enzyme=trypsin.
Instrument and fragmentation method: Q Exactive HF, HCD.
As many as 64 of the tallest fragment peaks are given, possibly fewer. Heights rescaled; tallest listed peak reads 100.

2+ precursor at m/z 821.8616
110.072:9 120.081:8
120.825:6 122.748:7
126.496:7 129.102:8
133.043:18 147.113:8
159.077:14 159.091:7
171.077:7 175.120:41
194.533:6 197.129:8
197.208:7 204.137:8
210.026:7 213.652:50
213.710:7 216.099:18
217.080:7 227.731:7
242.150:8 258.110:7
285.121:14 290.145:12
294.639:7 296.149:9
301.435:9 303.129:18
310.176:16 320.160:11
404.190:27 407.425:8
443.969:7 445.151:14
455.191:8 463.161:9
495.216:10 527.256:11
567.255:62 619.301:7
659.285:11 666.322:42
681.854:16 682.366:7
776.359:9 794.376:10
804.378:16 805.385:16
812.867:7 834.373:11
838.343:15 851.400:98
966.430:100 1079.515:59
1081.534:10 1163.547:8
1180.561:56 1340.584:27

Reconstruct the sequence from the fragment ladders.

Charge 2+ and m/z 821.8616 put the neutral mass of the precursor at 1641.709 Da.

y-ion series, C-terminus onward, starting at 19.018 (water plus a proton):
y1 175.120: +156.102 = R
y2 290.145: +115.025 = D
y3 404.190: +114.045 = N
y4 567.255: +163.065 = Y
y5 666.322: +99.067 = V
y6 794.376: +128.054 = Q
y7 851.400: +57.024 = G
y8 966.430: +115.030 = D
y9 1079.515: +113.085 = L/I
y10 1180.561: +101.046 = T
y11 1340.584: +160.023 = C(+57.02)
End of the y ladder to MH+: 302.13 = residues left unassigned

b series, read from the N-terminus, beginning at a proton (1.007):
b2 159.077: +158.070 = a gap consistent with A + S, or G + T
b3 216.099: +57.022 = G
b4 303.129: +87.030 = S
b5 463.161: +160.032 = C(+57.02)

From these steps alone: (158.070 Da)GSC[+57.0215]TLDGQVYNDR. Read L as L or I.

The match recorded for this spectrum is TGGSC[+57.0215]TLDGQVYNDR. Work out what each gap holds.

158.070 = TG (calculated 158.069)
Whole peptide: calculated 1641.705 Da, measured 1641.709.

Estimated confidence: 0.99
Annotation:
- Imm-C(cam), 133.043
- b2, 159.077
- y1, 175.120
- b3, 216.099
- b4-18, 285.121
- y2, 290.145
- b4, 303.129
- y3, 404.190
- b5-18, 445.151
- b5, 463.161
- y4, 567.255
- b7-18, 659.285
- y5, 666.322
- y6-18, 776.359
- y6, 794.376
- precursor-18^2, 812.867
- y7-17, 834.373
- y7, 851.400
- y8, 966.430
- y9, 1079.515
- y10-17, 1163.547
- y10, 1180.561
- y11, 1340.584